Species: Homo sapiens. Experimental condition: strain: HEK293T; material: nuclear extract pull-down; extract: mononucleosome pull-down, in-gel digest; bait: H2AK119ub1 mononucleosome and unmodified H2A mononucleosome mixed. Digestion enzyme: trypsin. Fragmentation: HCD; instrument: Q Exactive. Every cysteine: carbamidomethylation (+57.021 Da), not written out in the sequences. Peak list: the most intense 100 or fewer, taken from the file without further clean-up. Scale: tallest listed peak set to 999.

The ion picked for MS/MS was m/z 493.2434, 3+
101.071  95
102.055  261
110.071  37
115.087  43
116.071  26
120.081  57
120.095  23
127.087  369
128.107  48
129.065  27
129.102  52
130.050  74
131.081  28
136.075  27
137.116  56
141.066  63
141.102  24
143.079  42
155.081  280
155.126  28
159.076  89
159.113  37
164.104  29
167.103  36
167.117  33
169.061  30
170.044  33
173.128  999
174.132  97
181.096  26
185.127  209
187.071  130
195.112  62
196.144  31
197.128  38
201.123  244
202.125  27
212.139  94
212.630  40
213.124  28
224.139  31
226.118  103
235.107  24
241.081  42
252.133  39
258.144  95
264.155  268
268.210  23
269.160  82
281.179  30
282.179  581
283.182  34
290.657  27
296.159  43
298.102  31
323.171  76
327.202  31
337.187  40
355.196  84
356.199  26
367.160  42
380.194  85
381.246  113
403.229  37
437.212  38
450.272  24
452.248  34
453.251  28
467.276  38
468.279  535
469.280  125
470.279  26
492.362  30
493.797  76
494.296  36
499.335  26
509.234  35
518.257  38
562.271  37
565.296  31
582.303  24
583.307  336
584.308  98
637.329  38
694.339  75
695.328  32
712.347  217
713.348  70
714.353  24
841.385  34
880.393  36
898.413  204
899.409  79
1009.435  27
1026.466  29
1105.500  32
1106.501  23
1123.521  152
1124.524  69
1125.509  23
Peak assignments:
immonium Q	101.07
immonium E	102.06
internal-GP-CO	127.09
internal-GP	155.08
internal-GE-CO	159.08
y1-H2O	167.12
internal-GE-H2O	169.06
a2	173.13
a2 M+1	174.13
y1	185.13
internal-GE	187.07
internal-PP	195.11
internal-VP	197.13
b2	201.12
b2 M+1	202.13
internal-PQ	226.12
internal-GPP	252.13
b3	258.14
y2	282.18
y2 M+1	283.18
internal-PPQ	323.17
a4	327.20
b4-H2O	337.19
b4	355.20
b4 M+1	356.20
internal-GPPQ	380.19
y3	381.25
y4-H2O	450.27
b5	452.25
y4	468.28
y4 M+1	469.28
y4 M+2	470.28
internal-PPQGE	509.23
y5-H2O	565.30
y5	583.31
y5 M+1	584.31
b7	637.33
y6-H2O	694.34
y6	712.35
y6 M+1	713.35
y6 M+2	714.35
y7	841.39
y8-H2O	880.39
y8	898.41
y8 M+1	899.41
y9-NH3	1009.44
y9	1026.47
y10-H2O	1105.50
y10-H2O M+1	1106.50
y10	1123.52
y10 M+1	1124.52
Leading candidate: SLGPPQGEEDSVPR[Label:13C(6)15N(4)], 0.99
Molecular formula: C55[13C]6H98N14[15N]4O24 | Calculated mass: 1476.7084 Da | Precursor error: -0.0 ppm | Intensity explained: 76% | Bonds covered: 12 of 13 | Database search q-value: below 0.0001 | Taxon: Homo sapiens | Precursor neutral mass: 1476.708 Da